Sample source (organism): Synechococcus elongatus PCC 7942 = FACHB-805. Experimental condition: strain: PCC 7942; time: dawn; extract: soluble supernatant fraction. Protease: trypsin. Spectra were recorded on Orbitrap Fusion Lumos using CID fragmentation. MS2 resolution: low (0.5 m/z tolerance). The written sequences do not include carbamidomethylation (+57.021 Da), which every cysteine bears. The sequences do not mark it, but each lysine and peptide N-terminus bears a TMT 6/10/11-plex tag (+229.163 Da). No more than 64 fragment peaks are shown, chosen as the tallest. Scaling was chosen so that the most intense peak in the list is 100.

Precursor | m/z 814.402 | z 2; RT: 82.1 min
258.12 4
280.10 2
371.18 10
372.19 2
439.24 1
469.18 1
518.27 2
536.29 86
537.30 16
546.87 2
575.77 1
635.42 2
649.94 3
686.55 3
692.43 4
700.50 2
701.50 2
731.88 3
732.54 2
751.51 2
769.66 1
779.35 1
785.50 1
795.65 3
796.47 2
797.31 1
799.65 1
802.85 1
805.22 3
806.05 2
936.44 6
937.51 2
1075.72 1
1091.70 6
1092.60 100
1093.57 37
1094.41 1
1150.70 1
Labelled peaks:
439.24 → y3
536.29 → y4
635.42 → y5
692.43 → y6
936.44 → b6
1092.60 → b8
537.30 → y4 13C
937.51 → b6 13C
1093.57 → b8 13C
Sequences that fit:
1. TYEQGQGVPCLF | 0.90
Cleavages seen: 4 of 11
Cleavage: one end was not made by the enzyme
Order not fixed by the main ion series: T1-Q6, C10-F12